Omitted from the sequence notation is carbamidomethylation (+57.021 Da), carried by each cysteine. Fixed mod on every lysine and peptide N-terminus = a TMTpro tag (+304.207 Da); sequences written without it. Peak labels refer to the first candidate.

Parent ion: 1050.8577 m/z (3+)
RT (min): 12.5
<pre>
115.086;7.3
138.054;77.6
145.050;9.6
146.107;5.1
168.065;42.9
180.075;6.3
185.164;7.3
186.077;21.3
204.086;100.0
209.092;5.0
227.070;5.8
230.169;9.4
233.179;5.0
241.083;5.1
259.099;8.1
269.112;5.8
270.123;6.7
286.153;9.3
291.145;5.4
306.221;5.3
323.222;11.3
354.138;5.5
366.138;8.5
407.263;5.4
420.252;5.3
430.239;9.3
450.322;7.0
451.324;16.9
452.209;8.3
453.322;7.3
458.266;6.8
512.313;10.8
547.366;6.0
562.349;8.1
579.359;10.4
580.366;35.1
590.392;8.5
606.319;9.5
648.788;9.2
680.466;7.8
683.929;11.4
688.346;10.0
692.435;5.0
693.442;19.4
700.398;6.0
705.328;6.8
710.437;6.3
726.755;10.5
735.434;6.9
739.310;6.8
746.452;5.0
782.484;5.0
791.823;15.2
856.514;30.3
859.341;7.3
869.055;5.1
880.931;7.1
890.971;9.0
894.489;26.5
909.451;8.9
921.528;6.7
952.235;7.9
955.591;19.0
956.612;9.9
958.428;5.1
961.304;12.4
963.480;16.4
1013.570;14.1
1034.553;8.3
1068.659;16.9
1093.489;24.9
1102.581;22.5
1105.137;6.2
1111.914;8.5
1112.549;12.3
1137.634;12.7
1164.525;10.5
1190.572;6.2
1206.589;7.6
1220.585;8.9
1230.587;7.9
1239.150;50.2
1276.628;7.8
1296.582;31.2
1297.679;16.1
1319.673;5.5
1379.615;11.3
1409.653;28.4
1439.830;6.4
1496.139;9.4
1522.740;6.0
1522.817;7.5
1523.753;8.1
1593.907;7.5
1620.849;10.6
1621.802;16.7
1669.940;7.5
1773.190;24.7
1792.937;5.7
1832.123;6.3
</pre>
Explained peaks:
451.324	y1
580.366	y2
693.442	y3
856.514	y4
955.591	y5
1068.659	y6
1439.830	y9
1669.940	y11
1093.489	b7
1206.589	b8
1319.673	b9
562.349	y2-H2O
420.252	y4-NH3 2+
688.346	b4-H2O
138.054	ox HexNAc fragment
168.065	ox HexNAc-2H2O
186.077	ox HexNAc-H2O
204.086	ox HexNAc
366.138	ox HexHexNAc
1137.634	Y0 2+
1239.150	Y1 2+
Candidate peptides:
#1 DNATEEEILVYLEK plus an N-glycan near 876 Da; its composition is open, fairly confident
Measured neutral mass: 3149.551 Da

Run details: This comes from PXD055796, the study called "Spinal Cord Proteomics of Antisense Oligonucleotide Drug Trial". In terms of species, the sample is from Homo sapiens. The sample: run type: fraction series; material: spinal cord tissue; extract: high-pH reversed-phase peptide fraction; fraction: 49. The proteins had been digested by trypsin. For these measurements the instrument was Orbitrap Astral and fragmentation was done by HCD.